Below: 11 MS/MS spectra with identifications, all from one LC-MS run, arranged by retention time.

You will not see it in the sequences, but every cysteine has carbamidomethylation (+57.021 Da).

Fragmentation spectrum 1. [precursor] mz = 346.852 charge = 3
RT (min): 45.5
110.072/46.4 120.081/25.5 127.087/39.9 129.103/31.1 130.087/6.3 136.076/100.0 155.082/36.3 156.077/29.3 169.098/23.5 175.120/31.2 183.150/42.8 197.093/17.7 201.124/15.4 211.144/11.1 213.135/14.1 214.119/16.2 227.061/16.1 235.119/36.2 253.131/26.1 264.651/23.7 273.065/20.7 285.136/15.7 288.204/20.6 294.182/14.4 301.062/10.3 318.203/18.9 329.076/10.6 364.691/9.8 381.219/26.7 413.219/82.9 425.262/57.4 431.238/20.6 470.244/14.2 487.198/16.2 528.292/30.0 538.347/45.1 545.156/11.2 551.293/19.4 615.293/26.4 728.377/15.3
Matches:
#1 VNPLKM(ox)SPH, 99%
Elemental formula: C45H75N13O13S | Observed mass: 1037.534 Da
Fragment assignments:
  156.077 y1
  253.131 y2
  487.198 y4
  615.293 y5
  728.377 y6
  364.691 y6++
  413.219 y7++
  470.244 y8++
  214.119 b2
  235.119 y2-H2O
  551.293 y5-CH4SO
  381.219 y7-CH4SO++
  197.093 b2-NH3
  110.072 imm(H)

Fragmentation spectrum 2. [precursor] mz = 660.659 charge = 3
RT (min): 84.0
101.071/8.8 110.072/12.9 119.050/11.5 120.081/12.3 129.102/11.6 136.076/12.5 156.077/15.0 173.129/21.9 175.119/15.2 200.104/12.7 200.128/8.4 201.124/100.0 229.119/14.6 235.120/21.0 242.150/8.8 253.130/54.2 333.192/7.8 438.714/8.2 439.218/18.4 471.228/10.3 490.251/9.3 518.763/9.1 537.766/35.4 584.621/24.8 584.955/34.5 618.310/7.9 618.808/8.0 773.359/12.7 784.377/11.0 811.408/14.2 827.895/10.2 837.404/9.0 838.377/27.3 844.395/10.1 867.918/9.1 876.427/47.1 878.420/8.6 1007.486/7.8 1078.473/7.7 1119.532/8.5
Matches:
#1 DLPSGRPGTTGPAGAQYTPH, 90%
Elemental formula: C85H130N26O29 | Observed mass: 1978.955 Da
Fragment assignments:
  156.077 y1
  253.130 y2
  773.359 y7
  844.395 y8
  471.228 y9++
  784.377 y16++
  827.895 y17++
  876.427 y18++
  584.621 y18+++
  229.119 b2
  235.120 y2-H2O
  867.918 y18-NH3++
  201.124 a2
  200.104 int(AQ)
  101.071 imm(Q)
  110.072 imm(H)
  136.076 imm(Y)
  584.955 y18+++ isotope

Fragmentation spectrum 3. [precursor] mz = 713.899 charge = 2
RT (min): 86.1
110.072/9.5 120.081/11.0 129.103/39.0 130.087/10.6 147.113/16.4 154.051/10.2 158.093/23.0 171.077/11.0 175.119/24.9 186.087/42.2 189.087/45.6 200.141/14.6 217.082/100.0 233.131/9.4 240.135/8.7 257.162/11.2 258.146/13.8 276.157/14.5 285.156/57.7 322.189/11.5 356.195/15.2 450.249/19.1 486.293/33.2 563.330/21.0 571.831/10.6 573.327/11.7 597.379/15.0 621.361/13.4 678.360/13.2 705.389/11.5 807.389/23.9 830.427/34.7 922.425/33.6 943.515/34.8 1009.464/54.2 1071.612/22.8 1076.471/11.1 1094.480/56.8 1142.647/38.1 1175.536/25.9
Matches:
#1 NAVAKIDAASPLEK, 99%
Elemental formula: C62H107N17O21 | Observed mass: 1425.783 Da
Fragment assignments:
  147.113 y1
  276.157 y2
  486.293 y4
  573.327 y5
  830.427 y8
  943.515 y9
  1071.612 y10
  1142.647 y11
  571.831 y11++
  621.361 y12++
  186.087 b2
  285.156 b3
  356.195 b4
  597.379 b6
  129.103 y1-H2O
  130.087 y1-NH3
  258.146 y2-H2O
  158.093 a2
  257.162 a3
  705.389 prec-NH3++
  200.141 int(AK)

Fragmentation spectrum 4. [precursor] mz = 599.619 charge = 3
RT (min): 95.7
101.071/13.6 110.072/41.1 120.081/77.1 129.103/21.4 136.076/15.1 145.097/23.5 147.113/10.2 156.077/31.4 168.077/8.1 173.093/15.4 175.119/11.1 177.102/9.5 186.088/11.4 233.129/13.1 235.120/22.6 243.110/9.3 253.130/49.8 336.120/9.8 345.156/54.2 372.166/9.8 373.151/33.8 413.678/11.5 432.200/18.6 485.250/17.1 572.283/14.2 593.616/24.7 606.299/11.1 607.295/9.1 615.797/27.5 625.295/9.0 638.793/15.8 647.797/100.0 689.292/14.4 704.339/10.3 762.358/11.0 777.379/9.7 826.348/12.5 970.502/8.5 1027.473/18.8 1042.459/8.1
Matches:
#1 QGGFLPGGGSLHSTM(ox)TPH, 90%
Elemental formula: C77H117N23O25S | Observed mass: 1795.835 Da
Fragment assignments:
  156.077 y1
  253.130 y2
  689.292 y6
  826.348 y7
  413.678 y7++
  647.797 y13++
  704.339 y14++
  186.088 b2
  243.110 b3
  235.120 y2-H2O
  625.295 y6-CH4SO
  762.358 y7-CH4SO
  615.797 y13-CH4SO++
  638.793 y13-H2O++
  168.077 b2-H2O
  372.166 b4-H2O
  373.151 b4-NH3
  485.250 b5-H2O
  101.071 a1
  593.616 prec-H2O+++
  336.120 int(STM(ox))
  110.072 imm(H)
  120.081 imm(F)

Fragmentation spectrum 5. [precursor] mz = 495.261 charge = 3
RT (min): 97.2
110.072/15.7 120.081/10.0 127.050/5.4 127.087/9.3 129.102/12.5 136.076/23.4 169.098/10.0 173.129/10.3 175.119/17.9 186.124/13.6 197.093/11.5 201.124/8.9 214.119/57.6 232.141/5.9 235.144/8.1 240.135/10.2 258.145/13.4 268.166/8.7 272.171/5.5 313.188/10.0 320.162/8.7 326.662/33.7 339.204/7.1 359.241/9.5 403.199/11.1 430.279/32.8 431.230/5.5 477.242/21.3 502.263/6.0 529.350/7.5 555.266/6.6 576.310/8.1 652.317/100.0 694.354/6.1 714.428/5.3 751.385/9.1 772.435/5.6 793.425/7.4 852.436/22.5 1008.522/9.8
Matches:
#1 VNVYGVTVPGHEGR, 99%
Elemental formula: C65H102N20O20 | Observed mass: 1482.761 Da
Fragment assignments:
  175.119 y1
  232.141 y2
  555.266 y5
  652.317 y6
  326.662 y6++
  751.385 y7
  852.436 y8
  1008.522 y10
  214.119 b2
  313.188 b3
  197.093 b2-NH3
  186.124 a2
  173.129 int(VT-CO)
  201.124 int(VT)
  240.135 int(GVT-H2O)
  258.145 int(GVT)
  320.162 int(VYG)
  110.072 imm(H)
  136.076 imm(Y)

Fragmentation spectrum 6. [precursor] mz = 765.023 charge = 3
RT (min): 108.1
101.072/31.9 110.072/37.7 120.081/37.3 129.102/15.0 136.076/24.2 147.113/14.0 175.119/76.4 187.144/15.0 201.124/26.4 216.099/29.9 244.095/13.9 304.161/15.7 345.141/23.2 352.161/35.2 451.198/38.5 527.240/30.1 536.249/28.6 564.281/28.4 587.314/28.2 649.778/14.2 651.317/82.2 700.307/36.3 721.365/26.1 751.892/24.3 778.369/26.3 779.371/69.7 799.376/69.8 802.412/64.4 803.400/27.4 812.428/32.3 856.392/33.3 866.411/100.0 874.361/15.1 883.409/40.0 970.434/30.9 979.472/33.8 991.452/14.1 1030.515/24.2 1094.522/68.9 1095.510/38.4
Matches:
#1 VDHFSNVGNTQDLSQSIM(ox)ER, 99%
Elemental formula: C94H149N29O36S | Observed mass: 2292.047 Da
Fragment assignments:
  175.119 y1
  304.161 y2
  451.198 y3
  564.281 y4
  651.317 y5
  779.371 y6
  866.411 y7
  979.472 y8
  1094.522 y9
  352.161 b3
  700.307 b6
  799.376 b7
  856.392 b8
  970.434 b9
  536.249 b10++
  587.314 y5-CH4SO
  802.412 y7-CH4SO
  1030.515 y9-CH4SO
  527.240 b10-H2O++
  201.124 int(LS)
  216.099 int(NT)
  244.095 int(QD)
  345.141 int(TQD)
  101.072 imm(Q)
  110.072 imm(H)
  120.081 imm(F)

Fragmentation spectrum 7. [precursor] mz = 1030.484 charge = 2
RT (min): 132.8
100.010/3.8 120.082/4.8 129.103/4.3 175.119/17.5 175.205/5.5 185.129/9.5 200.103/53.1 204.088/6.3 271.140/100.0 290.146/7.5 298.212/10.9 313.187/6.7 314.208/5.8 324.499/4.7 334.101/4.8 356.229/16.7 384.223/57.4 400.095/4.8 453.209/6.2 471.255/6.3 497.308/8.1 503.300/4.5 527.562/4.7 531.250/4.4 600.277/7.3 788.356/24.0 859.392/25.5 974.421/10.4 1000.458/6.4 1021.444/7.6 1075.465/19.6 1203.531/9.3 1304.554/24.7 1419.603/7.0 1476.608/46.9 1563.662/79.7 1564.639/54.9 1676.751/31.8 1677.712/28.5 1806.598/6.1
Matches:
#1 AQALLSGDTQTDATSFYDR, 99%
Elemental formula: C87H134N24O34 | Observed mass: 2058.953 Da
Fragment assignments:
  175.119 y1
  290.146 y2
  453.209 y3
  600.277 y4
  788.356 y6
  859.392 y7
  974.421 y8
  1075.465 y9
  1203.531 y10
  1419.603 y12
  1476.608 y13
  1563.662 y14
  1676.751 y15
  200.103 b2
  271.140 b3
  384.223 b4
  497.308 b5
  356.229 a4
  185.129 int(AL)
  298.212 int(ALL)
  313.187 int(QAL)
  314.208 int(LLS)
  120.082 imm(F)

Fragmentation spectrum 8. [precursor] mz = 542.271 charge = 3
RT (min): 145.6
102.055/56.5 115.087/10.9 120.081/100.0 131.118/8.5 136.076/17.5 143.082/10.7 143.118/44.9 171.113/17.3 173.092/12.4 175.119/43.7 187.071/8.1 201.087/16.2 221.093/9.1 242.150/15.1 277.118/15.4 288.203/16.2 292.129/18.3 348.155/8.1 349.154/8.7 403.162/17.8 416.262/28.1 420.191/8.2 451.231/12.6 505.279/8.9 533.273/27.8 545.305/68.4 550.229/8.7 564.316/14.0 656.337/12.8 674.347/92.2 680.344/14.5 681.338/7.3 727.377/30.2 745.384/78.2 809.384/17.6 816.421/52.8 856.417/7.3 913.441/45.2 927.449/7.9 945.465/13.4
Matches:
#1 LQGYAFEAAEEQLR, 99%
Elemental formula: C72H109N19O24 | Observed mass: 1623.791 Da
Fragment assignments:
  175.119 y1
  288.203 y2
  416.262 y3
  545.305 y4
  674.347 y5
  745.384 y6
  816.421 y7
  945.465 y8
  242.150 b2
  533.273 b5
  680.344 b6
  809.384 b7
  656.337 y5-H2O
  727.377 y6-H2O
  927.449 y8-H2O
  505.279 a5
  115.087 int(AA-CO)
  143.082 int(AA)
  173.092 int(EA-CO)
  201.087 int(EA)
  221.093 int(GY)
  277.118 int(FE)
  292.129 int(GYA)
  348.155 int(AFE)
  349.154 int(QGY)
  420.191 int(QGYA)
  102.055 imm(E)
  120.081 imm(F)
  136.076 imm(Y)

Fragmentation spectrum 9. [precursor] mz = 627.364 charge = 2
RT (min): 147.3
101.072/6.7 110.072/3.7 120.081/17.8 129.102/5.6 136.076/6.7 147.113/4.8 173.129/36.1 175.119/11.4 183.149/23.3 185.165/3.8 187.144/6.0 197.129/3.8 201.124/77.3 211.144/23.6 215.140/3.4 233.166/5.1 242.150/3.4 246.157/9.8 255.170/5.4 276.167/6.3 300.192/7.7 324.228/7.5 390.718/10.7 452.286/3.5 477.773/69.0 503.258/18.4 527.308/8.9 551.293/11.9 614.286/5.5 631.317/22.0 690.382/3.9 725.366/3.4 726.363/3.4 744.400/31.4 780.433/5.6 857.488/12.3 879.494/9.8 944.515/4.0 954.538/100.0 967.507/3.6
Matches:
#1 SLVPLLQGAEAR, 99%
Elemental formula: C55H96N16O17 | Observed mass: 1252.713 Da
Fragment assignments:
  175.119 y1
  246.157 y2
  503.258 y5
  631.317 y6
  744.400 y7
  857.488 y8
  954.538 y9
  477.773 y9++
  527.308 y10++
  201.124 b2
  300.192 b3
  614.286 y6-NH3
  173.129 a2
  183.149 int(PL-CO)
  197.129 int(VP)
  211.144 int(PL)
  242.150 int(LQ)
  324.228 int(PLL)
  452.286 int(PLLQ)
  101.072 imm(Q)

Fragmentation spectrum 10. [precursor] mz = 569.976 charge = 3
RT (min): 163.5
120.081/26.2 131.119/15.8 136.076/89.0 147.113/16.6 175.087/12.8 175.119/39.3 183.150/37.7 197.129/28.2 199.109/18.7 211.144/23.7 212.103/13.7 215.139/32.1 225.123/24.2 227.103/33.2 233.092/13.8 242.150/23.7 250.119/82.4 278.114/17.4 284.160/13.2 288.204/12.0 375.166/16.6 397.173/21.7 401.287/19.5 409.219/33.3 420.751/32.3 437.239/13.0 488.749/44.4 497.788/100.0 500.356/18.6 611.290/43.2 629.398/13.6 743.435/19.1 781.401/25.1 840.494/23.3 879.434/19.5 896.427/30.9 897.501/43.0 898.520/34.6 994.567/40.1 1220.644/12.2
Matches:
#1 NYPIPEPGPNEVLLR, 99%
Elemental formula: C78H122N20O23 | Observed mass: 1706.906 Da
Fragment assignments:
  175.119 y1
  288.204 y2
  401.287 y3
  500.356 y4
  629.398 y5
  743.435 y6
  840.494 y7
  420.751 y7++
  994.567 y9
  497.788 y9++
  278.114 b2
  375.166 b3
  250.119 a2
  183.150 int(PI-CO)
  199.109 int(PE-CO)
  211.144 int(PI)
  212.103 int(PN)
  227.103 int(PE)
  437.239 int(PIPE)
  136.076 imm(Y)

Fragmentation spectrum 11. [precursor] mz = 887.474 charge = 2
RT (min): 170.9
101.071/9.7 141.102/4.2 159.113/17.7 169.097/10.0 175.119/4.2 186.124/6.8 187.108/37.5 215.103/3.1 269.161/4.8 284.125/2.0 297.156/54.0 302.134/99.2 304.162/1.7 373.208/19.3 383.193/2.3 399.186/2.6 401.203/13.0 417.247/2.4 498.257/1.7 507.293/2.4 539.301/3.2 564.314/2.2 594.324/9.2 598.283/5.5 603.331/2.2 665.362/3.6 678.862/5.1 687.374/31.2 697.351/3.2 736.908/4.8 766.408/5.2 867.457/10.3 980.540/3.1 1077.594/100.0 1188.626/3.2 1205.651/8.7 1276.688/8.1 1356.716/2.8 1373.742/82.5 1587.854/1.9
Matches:
#1 SVDVPAQPITTTFLER, 99%
Elemental formula: C79H128N20O26 | Observed mass: 1772.933 Da
Fragment assignments:
  175.119 y1
  304.162 y2
  417.247 y3
  564.314 y4
  665.362 y5
  766.408 y6
  867.457 y7
  980.540 y8
  1077.594 y9
  539.301 y9++
  1205.651 y10
  603.331 y10++
  1276.688 y11
  1373.742 y12
  687.374 y12++
  736.908 y13++
  187.108 b2
  302.134 b3
  401.203 b4
  498.257 b5
  697.351 b7
  1188.626 y10-NH3
  594.324 y10-H2O++
  1356.716 y12-NH3
  678.862 y12-NH3++
  169.097 b2-H2O
  284.125 b3-H2O
  383.193 b4-H2O
  159.113 a2
  373.208 a4
  215.103 int(VD)
  297.156 int(PAQ)
  507.293 int(PAQPI)
  101.071 imm(Q)

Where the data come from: The specimen is from Homo sapiens. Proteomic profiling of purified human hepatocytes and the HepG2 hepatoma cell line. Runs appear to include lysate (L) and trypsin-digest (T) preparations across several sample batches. Sample conditions: method: Q Exactive, LC-MS/MS. Fragmentation by HCD.